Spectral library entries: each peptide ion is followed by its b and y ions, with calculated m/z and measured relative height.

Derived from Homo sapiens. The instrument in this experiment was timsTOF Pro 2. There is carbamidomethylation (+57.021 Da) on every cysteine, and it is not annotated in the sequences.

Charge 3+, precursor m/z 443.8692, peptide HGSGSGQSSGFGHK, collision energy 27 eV
x=284.1717 y=51.71 ann=y2
x=339.1411 y=22.99 ann=b4
x=341.1932 y=45.97 ann=y3
x=426.1732 y=24.13 ann=b5
x=483.1946 y=26.44 ann=b6
x=488.2616 y=59.77 ann=y4
x=545.2831 y=100.00 ann=y5
x=611.2532 y=82.76 ann=b7
x=632.3151 y=68.95 ann=y6
x=698.2852 y=44.82 ann=b8

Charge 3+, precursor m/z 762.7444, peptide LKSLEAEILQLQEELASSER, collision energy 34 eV
x=329.2183 y=33.67 ann=b3
x=391.1936 y=58.15 ann=y3
x=478.2256 y=39.79 ann=y4
x=499.3000 y=25.51 ann=b9²⁺
x=549.2627 y=39.79 ann=y5
x=563.3293 y=53.08 ann=b10²⁺
x=571.3450 y=15.31 ann=b5
x=645.3203 y=100.00 ann=y11²⁺
x=771.4247 y=40.82 ann=b7
x=812.9432 y=53.08 ann=b14²⁺
x=884.5088 y=66.31 ann=b8
x=920.4319 y=89.79 ann=y8
x=997.5928 y=37.74 ann=b9
x=1048.4906 y=23.47 ann=y9
x=1161.5746 y=11.22 ann=y10

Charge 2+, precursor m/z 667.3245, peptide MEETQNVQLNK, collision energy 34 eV
x=261.0904 y=100.00 ann=b2
x=261.1557 y=32.52 ann=y2
x=374.2398 y=27.71 ann=y3
x=390.1329 y=30.13 ann=b3
x=601.3668 y=65.04 ann=y5
x=715.4097 y=63.87 ann=y6
x=832.3505 y=74.71 ann=b7
x=944.5160 y=51.81 ann=y8
x=1073.4932 y=27.71 ann=b9
x=1073.5586 y=28.91 ann=y9
x=1202.6012 y=12.05 ann=y10

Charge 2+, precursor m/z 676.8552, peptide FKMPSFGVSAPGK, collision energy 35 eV
x=204.1343 y=22.45 ann=y2
x=276.1707 y=100.00 ann=b2
x=301.1870 y=33.67 ann=y3
x=372.2242 y=21.42 ann=y4
x=407.2112 y=90.82 ann=b3
x=459.2562 y=38.77 ann=y5
x=558.3246 y=61.23 ann=y6
x=615.3461 y=61.23 ann=y7
x=946.4993 y=69.38 ann=y10
x=1052.5233 y=11.22 ann=b10
x=1077.5398 y=56.10 ann=y11

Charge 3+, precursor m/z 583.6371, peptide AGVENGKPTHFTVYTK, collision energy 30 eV
x=228.1343 y=85.55 ann=b3
x=248.1605 y=31.01 ann=y2
x=357.1768 y=20.32 ann=b4
x=411.2238 y=59.91 ann=y3
x=448.2372 y=63.09 ann=y7²⁺
x=471.2198 y=5.88 ann=b5
x=496.2514 y=35.84 ann=b10²⁺
x=498.7611 y=20.32 ann=y8²⁺
x=510.2922 y=46.53 ann=y4
x=528.2413 y=24.60 ann=b6
x=547.2875 y=76.46 ann=y9²⁺
x=569.7856 y=26.73 ann=b11²⁺
x=611.3350 y=100.00 ann=y10²⁺
x=611.3399 y=96.24 ann=y5
x=620.3094 y=18.71 ann=b12²⁺
x=639.8457 y=77.54 ann=y11²⁺
x=656.3362 y=16.58 ann=b7
x=696.8671 y=63.62 ann=y12²⁺
x=753.3890 y=20.85 ann=b8
x=758.4083 y=56.69 ann=y6
x=761.3884 y=32.62 ann=y13²⁺
x=801.8992 y=40.65 ann=b15²⁺
x=810.9227 y=39.04 ann=y14²⁺
x=839.4334 y=31.01 ann=y15²⁺
x=854.4366 y=6.95 ann=b9
x=895.4672 y=19.79 ann=y7
x=991.4955 y=12.83 ann=b10
x=996.5149 y=12.30 ann=y8
x=1093.5676 y=98.39 ann=y9
x=1239.6117 y=12.30 ann=b12
x=1278.6841 y=14.44 ann=y11
x=1338.6801 y=13.37 ann=b13

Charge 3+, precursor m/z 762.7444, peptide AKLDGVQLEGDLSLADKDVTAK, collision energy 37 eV
x=313.2234 y=15.48 ann=b3
x=319.1976 y=24.51 ann=y3
x=331.1976 y=20.64 ann=y6²⁺
x=418.2660 y=24.51 ann=y4
x=428.2504 y=14.84 ann=b4
x=477.7664 y=25.17 ann=b9²⁺
x=480.7717 y=19.36 ann=y9²⁺
x=485.2718 y=7.74 ann=b5
x=524.2877 y=38.06 ann=y10²⁺
x=533.2930 y=6.45 ann=y5
x=563.7906 y=100.00 ann=b11²⁺
x=580.8297 y=86.47 ann=y11²⁺
x=620.3326 y=18.07 ann=b12²⁺
x=661.3879 y=12.90 ann=y6
x=663.8486 y=29.69 ann=b13²⁺
x=666.8539 y=14.84 ann=y13²⁺
x=712.3988 y=16.13 ann=b7
x=720.3907 y=51.61 ann=b14²⁺
x=755.9092 y=30.96 ann=b15²⁺
x=776.4149 y=7.10 ann=y7
x=813.4227 y=14.20 ann=b16²⁺
x=847.4520 y=29.03 ann=y8
x=929.9915 y=48.39 ann=y18²⁺
x=960.5360 y=7.10 ann=y9
x=984.5178 y=25.81 ann=b19²⁺
x=987.5049 y=27.10 ann=y19²⁺
x=1035.0416 y=32.25 ann=b20²⁺
x=1044.0470 y=14.20 ann=y20²⁺
x=1047.5681 y=6.45 ann=y10
x=1126.5739 y=6.45 ann=b11
x=1239.6580 y=7.10 ann=b12
x=1326.6899 y=15.48 ann=b13
x=1332.7006 y=7.10 ann=y13
x=1461.7432 y=14.84 ann=y14
x=1510.8112 y=16.77 ann=b15

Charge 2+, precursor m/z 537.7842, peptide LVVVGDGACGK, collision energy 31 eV
x=213.1598 y=46.44 ann=b2
x=312.2282 y=4.18 ann=b3
x=364.1649 y=33.47 ann=y3
x=435.2020 y=32.23 ann=y4
x=492.2235 y=63.18 ann=y5
x=607.2504 y=25.95 ann=y6
x=664.2719 y=100.00 ann=y7
x=763.3403 y=46.44 ann=y8
x=862.4088 y=45.61 ann=y9
x=961.4772 y=27.20 ann=y10

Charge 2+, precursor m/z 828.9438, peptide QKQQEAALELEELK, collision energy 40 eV
x=257.1608 y=88.04 ann=b2
x=385.2194 y=58.20 ann=b3
x=389.2395 y=35.82 ann=y3
x=642.3206 y=62.70 ann=b5
x=760.4087 y=46.26 ann=y6
x=873.4928 y=37.30 ann=y7
x=897.4789 y=14.93 ann=b8
x=944.5299 y=52.25 ann=y8
x=1144.6096 y=32.84 ann=y10
x=1268.6481 y=16.42 ann=b11
x=1272.6682 y=100.00 ann=y11
x=1400.7268 y=61.18 ann=y12

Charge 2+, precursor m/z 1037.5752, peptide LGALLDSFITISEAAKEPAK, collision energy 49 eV
x=315.2027 y=100.00 ann=y3
x=355.2340 y=92.58 ann=b4
x=468.3181 y=24.07 ann=b5
x=714.4145 y=57.42 ann=y7
x=817.4454 y=79.64 ann=b8
x=930.4891 y=18.52 ann=y9
x=930.5295 y=85.21 ann=b9
x=1031.5771 y=77.78 ann=b10
x=1043.5731 y=22.22 ann=y10
x=1144.6208 y=40.75 ann=y11
x=1231.6932 y=74.07 ann=b12
x=1257.7048 y=83.35 ann=y12
x=1491.8053 y=66.65 ann=y14
x=1606.8323 y=20.37 ann=y15

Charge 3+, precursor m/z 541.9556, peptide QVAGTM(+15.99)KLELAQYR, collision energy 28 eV
x=338.1823 y=86.91 ann=y2
x=446.7480 y=88.09 ann=y7²⁺
x=466.2408 y=89.31 ann=y3
x=510.7955 y=59.52 ann=y8²⁺
x=537.2780 y=75.00 ann=y4
x=584.3132 y=100.00 ann=y9²⁺
x=634.8370 y=48.80 ann=y10²⁺
x=650.3621 y=51.17 ann=y5
x=663.3477 y=66.65 ann=y11²⁺
x=779.4046 y=83.35 ann=y6
x=892.4887 y=72.61 ann=y7
x=1020.5837 y=45.24 ann=y8

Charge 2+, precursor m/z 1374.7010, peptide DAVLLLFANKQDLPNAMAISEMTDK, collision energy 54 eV
x=494.2279 y=43.55 ann=y4
x=512.3079 y=37.08 ann=b5
x=625.3920 y=62.89 ann=b6
x=710.3026 y=100.00 ann=y6
x=772.4603 y=59.67 ann=b7
x=957.5404 y=82.28 ann=b9
x=1025.4642 y=72.56 ann=y9
x=1307.5970 y=16.13 ann=y12
x=1328.7208 y=33.86 ann=b12

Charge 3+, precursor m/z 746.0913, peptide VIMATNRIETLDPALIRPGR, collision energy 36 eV
x=329.1932 y=8.74 ann=y3
x=344.2002 y=7.77 ann=b3
x=356.2348 y=5.44 ann=y6²⁺
x=415.2374 y=4.46 ann=b4
x=440.2798 y=100.00 ann=y8²⁺
x=554.3353 y=10.29 ann=y10²⁺
x=598.3784 y=6.60 ann=y5
x=604.8591 y=16.89 ann=y11²⁺
x=669.3804 y=10.68 ann=y12²⁺
x=711.4624 y=8.74 ann=y6
x=725.9225 y=7.57 ann=y13²⁺
x=727.8872 y=10.29 ann=b13²⁺
x=879.5523 y=9.90 ann=y8
x=954.5404 y=8.54 ann=b17²⁺
x=1012.5571 y=4.46 ann=y18²⁺
x=1028.5558 y=2.14 ann=b9
x=1031.5775 y=6.41 ann=b19²⁺
x=1242.6875 y=8.15 ann=b11
x=1357.7144 y=3.88 ann=b12